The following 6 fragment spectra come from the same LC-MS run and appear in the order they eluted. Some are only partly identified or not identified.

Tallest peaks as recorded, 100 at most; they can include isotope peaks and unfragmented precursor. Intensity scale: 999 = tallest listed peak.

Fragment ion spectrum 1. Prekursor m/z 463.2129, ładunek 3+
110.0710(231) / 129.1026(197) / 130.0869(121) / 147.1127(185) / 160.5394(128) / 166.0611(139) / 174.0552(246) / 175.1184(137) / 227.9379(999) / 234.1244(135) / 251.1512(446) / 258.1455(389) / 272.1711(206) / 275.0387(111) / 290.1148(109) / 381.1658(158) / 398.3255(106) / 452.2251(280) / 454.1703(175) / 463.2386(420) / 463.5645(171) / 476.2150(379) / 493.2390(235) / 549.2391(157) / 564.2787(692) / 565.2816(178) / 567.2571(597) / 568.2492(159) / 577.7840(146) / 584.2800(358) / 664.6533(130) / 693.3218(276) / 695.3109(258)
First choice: LHGSGDQEAW[Dioxidation]QK
Confidence in the match: fairly high, 90%
Monoisotopic mass: 1386.6164 Da
Protein's organism: Heterocephalus glaber
Peak assignments: 110.0710 immonium H, 129.1026 y1-H2O, 130.0869 y1-NH3, 147.1127 y1, 251.1512 b2, 258.1455 y2-NH3, 290.1148 internal AW[Dioxidation], 452.2251 b5, 476.2150 y3-NH3, 493.2390 y3, 549.2391 b6-H2O, 564.2787 y4, 565.2816 y4+i, 567.2571 b6, 693.3218 y5, 695.3109 b7

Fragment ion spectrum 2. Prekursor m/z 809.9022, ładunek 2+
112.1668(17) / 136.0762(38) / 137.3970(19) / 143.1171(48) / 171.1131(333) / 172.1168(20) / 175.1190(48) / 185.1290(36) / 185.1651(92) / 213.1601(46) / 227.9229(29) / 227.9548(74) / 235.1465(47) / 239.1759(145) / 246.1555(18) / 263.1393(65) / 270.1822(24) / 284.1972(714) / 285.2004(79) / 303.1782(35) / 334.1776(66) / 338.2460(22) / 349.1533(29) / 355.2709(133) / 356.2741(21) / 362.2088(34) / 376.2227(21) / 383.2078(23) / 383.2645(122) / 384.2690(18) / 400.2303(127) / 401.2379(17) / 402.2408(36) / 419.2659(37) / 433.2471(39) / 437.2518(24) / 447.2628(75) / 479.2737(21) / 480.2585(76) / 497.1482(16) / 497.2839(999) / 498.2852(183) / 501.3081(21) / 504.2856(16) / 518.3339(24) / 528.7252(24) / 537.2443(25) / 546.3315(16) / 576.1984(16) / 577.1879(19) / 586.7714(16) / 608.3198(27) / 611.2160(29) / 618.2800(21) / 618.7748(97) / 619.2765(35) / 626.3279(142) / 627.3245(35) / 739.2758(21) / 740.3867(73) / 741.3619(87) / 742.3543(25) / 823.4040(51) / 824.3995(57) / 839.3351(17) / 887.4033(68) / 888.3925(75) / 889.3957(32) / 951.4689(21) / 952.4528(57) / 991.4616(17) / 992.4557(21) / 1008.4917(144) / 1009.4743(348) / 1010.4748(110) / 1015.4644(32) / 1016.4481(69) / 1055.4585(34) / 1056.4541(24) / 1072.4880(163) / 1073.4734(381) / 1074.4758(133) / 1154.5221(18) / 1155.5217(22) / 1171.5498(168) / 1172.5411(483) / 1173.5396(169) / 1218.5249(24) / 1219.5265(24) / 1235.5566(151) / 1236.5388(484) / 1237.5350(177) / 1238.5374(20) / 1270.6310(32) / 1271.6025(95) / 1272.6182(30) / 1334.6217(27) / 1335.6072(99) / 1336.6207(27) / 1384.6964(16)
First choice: VALVYGQM[Oxidation]N[Deamidated]EPPGAR
Confidence in the match: high, 98%
Monoisotopic mass: 1617.7821 Da
Peak assignments: 136.0762 immonium Y, 143.1171 a2, 171.1131 b2, 172.1168 b2+i, 175.1190 y1, 185.1290 internal AL, 185.1651 internal LV-CO, 213.1601 internal LV, 235.1465 internal VY-CO, 246.1555 y2, 263.1393 internal VY, 284.1972 b3, 285.2004 b3+i, 303.1782 y3, 349.1533 internal YGQ, 355.2709 a4, 356.2741 a4+i, 376.2227 internal LVY, 383.2078 y4-NH3, 383.2645 b4, 384.2690 b4+i, 400.2303 y4, 401.2379 y4+i, 433.2471 internal LVYG, 447.2628 internal ALVY, 480.2585 y5-NH3, 497.2839 y5, 498.2852 y5+i, 518.3339 a5, 528.7252 y10-NH3²⁺, 537.2443 y10²⁺, 546.3315 b5, 586.7714 y11-CH4SO²⁺, 608.3198 y6-H2O, 618.7748 y11²⁺, 619.2765 y11²⁺+i, 626.3279 y6, 741.3619 y7, 888.3925 y8, 889.3957 y8+i, 952.4528 y9-CH4SO, 1009.4743 y10-CH4SO, 1010.4748 y10-CH4SO+i, 1016.4481 y9, 1055.4585 y10-H2O, 1056.4541 y10-H2O+i, 1073.4734 y10, 1074.4758 y10+i, 1172.5411 y11-CH4SO, 1173.5396 y11-CH4SO+i, 1218.5249 y11-H2O, 1219.5265 y11-NH3, 1236.5388 y11, 1237.5350 y11+i, 1238.5374 y11+2i, 1271.6025 y12-CH4SO, 1335.6072 y12, 1336.6207 y12+i, 1384.6964 y13-CH4SO

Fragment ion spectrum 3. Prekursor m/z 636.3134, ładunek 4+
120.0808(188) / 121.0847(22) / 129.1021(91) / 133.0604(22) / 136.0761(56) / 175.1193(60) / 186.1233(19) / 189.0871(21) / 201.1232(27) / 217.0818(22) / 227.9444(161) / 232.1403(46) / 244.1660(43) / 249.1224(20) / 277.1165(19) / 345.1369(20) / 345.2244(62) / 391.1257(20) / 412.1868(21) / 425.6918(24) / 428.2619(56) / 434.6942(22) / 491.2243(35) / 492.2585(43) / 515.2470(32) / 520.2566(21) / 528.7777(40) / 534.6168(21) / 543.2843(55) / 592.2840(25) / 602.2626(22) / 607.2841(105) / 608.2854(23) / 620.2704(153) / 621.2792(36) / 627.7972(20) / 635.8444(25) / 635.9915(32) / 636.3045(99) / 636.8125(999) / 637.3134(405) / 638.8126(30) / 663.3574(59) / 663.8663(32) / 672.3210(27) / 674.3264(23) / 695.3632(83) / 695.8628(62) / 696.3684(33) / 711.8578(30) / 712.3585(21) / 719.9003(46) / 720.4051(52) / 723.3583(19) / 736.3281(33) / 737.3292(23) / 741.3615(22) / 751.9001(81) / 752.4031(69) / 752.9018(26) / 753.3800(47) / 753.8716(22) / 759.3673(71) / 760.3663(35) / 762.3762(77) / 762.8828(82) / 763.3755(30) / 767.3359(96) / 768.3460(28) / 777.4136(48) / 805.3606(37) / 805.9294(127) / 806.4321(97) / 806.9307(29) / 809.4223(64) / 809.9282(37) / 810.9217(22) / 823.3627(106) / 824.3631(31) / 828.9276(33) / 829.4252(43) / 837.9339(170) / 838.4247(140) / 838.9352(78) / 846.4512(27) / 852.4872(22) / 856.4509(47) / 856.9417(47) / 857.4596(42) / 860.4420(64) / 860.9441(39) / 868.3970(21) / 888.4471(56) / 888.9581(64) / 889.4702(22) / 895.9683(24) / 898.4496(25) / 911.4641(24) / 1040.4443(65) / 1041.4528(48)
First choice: KTSC[Propionamide]EFTGDILRTPVSEDM[Oxidation]LGR
Confidence in the match: medium, 70%
Peak assignments: 120.0808 immonium F, 121.0847 immonium F+i, 175.1193 y1, 189.0871 internal TS, 217.0818 internal SE, 232.1403 y2, 249.1224 internal FT, 277.1165 internal EF, 345.2244 y3, 391.1257 internal SC[Propionamide]E, 412.1868 y7²⁺, 425.6918 b7-H2O²⁺, 428.2619 y4-CH4SO, 434.6942 b7²⁺, 491.2243 b4, 492.2585 y4, 543.2843 y5-CH4SO, 602.2626 b5-H2O, 607.2841 y5, 608.2854 y5+i, 620.2704 b5, 621.2792 b5+i, 638.8126 y11²⁺, 663.3574 y12-CH4SO²⁺, 695.3632 y12²⁺, 695.8628 y12²⁺+i, 696.3684 y12²⁺+2i, 711.8578 b12²⁺, 712.3585 b12²⁺+i, 719.9003 y13-CH4SO²⁺, 720.4051 y13-CH4SO²⁺+i, 736.3281 y6, 737.3292 y6+i, 751.9001 y13²⁺, 752.4031 y13²⁺+i, 752.9018 y13²⁺+2i, 753.3800 b13-H2O²⁺, 753.8716 b13-NH3²⁺, 759.3673 y7-CH4SO, 760.3663 y7-CH4SO+i, 762.3762 b13²⁺, 762.8828 b13²⁺+i, 767.3359 b6, 768.3460 b6+i, 777.4136 y14-CH4SO²⁺, 805.3606 y7-H2O, 805.9294 y15-CH4SO²⁺, 806.4321 y15-CH4SO²⁺+i, 806.9307 y15-CH4SO²⁺+2i, 809.4223 y14²⁺, 809.9282 y14²⁺+i, 810.9217 b14²⁺, 823.3627 y7, 824.3631 y7+i, 828.9276 y15-H2O²⁺, 829.4252 y15-NH3²⁺, 837.9339 y15²⁺, 856.4509 y16-CH4SO²⁺, 860.4420 b15²⁺, 860.9441 b15²⁺+i, 868.3970 b7, 888.4471 y16²⁺, 1040.4443 b9, 1041.4528 b9+i

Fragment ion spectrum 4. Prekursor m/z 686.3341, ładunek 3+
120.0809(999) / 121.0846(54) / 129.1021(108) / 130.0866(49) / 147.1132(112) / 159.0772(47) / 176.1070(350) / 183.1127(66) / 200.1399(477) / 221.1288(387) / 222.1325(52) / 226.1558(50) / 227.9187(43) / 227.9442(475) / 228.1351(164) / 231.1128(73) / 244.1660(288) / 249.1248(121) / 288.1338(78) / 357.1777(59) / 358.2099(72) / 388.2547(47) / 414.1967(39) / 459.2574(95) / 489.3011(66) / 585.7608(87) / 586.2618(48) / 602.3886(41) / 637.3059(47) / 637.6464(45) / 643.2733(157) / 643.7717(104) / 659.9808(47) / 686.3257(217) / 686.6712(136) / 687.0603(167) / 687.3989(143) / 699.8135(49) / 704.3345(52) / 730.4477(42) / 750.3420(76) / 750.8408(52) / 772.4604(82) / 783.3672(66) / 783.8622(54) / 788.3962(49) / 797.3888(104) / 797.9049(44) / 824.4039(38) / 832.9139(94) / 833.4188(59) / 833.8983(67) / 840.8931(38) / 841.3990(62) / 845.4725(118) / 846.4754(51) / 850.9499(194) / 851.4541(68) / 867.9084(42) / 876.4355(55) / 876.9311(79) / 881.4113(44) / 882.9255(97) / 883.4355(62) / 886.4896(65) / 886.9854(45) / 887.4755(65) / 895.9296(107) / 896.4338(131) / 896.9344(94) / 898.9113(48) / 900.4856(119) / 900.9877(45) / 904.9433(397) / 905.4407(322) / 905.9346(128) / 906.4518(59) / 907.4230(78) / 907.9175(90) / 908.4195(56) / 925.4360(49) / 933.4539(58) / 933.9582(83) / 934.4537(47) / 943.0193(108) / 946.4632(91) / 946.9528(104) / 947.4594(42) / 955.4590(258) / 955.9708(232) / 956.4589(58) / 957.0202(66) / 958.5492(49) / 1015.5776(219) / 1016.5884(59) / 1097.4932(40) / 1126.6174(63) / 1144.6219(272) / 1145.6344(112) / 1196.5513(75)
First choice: FTGSAGIQVVGDDLTVTNPK and a calcium ion in place of two protons (+37.947 Da), position not fixed by the fragments
Confidence in the match: fairly high, 90%
Protein's organism: Heterocephalus glaber
Peak assignments: 120.0809 immonium F, 121.0846 immonium F+i, 129.1021 y1-H2O, 130.0866 y1-NH3, 147.1132 y1, 159.0772 internal TG, 200.1399 internal QV-CO, 221.1288 a2, 222.1325 a2+i, 226.1558 y2-H2O, 228.1351 internal QV, 231.1128 b2-H2O, 244.1660 y2, 249.1248 b2, 288.1338 b3-H2O, 358.2099 y3, 459.2574 y4, 772.4604 y7, 788.3962 y15-H2O²⁺, 797.3888 y15²⁺, 824.4039 y16-NH3²⁺, 832.9139 y16²⁺, 833.4188 y16²⁺+i, 867.9084 y17-NH3²⁺, 876.4355 y17²⁺, 876.9311 y17²⁺+i, 887.4755 y8, 895.9296 y18-H2O²⁺, 896.4338 y18-NH3²⁺, 896.9344 y18-NH3²⁺+i, 904.9433 y18²⁺, 905.4407 y18²⁺+i, 905.9346 y18²⁺+2i, 946.4632 y19-H2O²⁺, 946.9528 y19-NH3²⁺, 947.4594 y19-NH3²⁺+i, 955.4590 y19²⁺, 1097.4932 y10, 1196.5513 y11

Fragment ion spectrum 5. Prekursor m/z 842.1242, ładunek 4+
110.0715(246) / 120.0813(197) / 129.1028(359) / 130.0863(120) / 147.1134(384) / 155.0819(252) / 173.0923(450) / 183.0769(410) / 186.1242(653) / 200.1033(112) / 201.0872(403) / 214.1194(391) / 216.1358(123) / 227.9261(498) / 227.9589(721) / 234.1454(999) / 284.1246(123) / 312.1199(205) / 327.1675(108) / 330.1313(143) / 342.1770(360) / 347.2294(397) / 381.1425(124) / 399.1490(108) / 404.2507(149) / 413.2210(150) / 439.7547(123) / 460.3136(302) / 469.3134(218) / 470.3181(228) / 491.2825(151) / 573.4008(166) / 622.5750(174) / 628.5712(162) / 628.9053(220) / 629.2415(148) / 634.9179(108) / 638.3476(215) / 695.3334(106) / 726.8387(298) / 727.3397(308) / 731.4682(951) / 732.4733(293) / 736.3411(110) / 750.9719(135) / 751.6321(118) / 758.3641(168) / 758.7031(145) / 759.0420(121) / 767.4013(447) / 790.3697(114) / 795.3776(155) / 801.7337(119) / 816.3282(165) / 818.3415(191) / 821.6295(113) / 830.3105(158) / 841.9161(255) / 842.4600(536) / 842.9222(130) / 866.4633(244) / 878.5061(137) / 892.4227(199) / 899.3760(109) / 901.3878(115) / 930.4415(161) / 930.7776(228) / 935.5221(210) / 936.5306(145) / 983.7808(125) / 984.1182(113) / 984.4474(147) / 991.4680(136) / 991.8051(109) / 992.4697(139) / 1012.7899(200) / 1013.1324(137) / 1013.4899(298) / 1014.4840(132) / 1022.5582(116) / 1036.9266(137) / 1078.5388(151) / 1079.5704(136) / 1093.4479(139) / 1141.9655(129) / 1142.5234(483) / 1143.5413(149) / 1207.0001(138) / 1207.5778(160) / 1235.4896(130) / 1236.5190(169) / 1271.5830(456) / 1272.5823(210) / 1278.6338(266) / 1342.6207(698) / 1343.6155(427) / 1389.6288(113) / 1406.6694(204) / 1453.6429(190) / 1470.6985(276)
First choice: no peptide assigned

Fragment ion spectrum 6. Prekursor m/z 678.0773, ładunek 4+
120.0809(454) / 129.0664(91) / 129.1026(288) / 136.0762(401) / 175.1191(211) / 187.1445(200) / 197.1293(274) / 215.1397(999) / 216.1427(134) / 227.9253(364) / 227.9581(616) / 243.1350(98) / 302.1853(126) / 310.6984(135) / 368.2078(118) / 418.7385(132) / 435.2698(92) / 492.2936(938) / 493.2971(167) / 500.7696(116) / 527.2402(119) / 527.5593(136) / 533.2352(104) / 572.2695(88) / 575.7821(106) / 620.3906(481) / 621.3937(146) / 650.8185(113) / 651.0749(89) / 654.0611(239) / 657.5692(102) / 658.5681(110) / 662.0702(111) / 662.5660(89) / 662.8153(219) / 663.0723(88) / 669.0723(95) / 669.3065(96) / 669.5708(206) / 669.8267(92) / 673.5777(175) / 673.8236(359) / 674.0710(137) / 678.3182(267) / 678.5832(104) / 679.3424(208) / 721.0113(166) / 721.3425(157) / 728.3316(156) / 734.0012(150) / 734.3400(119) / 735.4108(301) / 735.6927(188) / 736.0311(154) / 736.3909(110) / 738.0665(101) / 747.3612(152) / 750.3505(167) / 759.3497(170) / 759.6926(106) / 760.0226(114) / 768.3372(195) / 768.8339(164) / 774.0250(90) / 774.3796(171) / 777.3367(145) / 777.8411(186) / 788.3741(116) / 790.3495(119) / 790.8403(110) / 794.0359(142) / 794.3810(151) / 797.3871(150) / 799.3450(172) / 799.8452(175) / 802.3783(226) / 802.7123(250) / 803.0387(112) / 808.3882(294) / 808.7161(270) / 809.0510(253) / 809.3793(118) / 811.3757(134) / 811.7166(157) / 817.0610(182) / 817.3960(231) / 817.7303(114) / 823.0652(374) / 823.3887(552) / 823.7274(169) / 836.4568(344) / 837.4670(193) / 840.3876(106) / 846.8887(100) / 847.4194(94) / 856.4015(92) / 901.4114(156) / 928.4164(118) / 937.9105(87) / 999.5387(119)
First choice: EIFDSRGNPTVEVDLYTDKGLFR plus a calcium ion in place of two protons (+37.947 Da), site not determined
Confidence in the match: fairly high, 90%
Protein's organism: Heterocephalus glaber
Peak assignments: 120.0809 immonium F, 136.0762 immonium Y, 175.1191 y1, 215.1397 a2, 216.1427 a2+i, 243.1350 b2, 302.1853 y5-NH3²⁺, 310.6984 y5²⁺, 368.2078 y6²⁺, 418.7385 y7²⁺, 435.2698 y3, 492.2936 y4, 493.2971 y4+i, 620.3906 y5, 621.3937 y5+i, 673.5777 parent-H2O⁴⁺, 673.8236 parent-NH3⁴⁺, 674.0710 parent-NH3⁴⁺+i, 735.4108 y6, 735.6927 y19³⁺, 736.0311 y19³⁺+i, 747.3612 y12²⁺, 774.0250 y20³⁺, 788.3741 y13-NH3²⁺, 790.3495 b14-H2O²⁺, 790.8403 b14-NH3²⁺, 799.3450 b14²⁺, 799.8452 b14²⁺+i, 823.0652 y21³⁺, 836.4568 y7, 837.4670 y7+i, 846.8887 b15-H2O²⁺, 847.4194 y14²⁺, 901.4114 b8-H2O, 928.4164 b16-H2O²⁺, 999.5387 y8

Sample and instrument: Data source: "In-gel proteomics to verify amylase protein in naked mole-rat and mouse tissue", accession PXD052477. Species listed for the study: Mus musculus and Heterocephalus glaber. The study asks how naked mole-rat hearts handle glycogen under anoxia and whether amylase protein is present in naked mole-rat and mouse organs. Heart, liver and brain homogenates from both species were separated by SDS-PAGE, and bands in the expected amylase size ranges were excised and analysed by proteomics to verify amylase. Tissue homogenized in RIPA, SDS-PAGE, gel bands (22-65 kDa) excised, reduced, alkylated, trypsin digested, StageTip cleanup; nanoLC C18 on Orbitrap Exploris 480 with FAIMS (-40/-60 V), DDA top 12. Protease used: trypsin. The peptide ions were fragmented by HCD; the mass spectrometer was Orbitrap Exploris 480.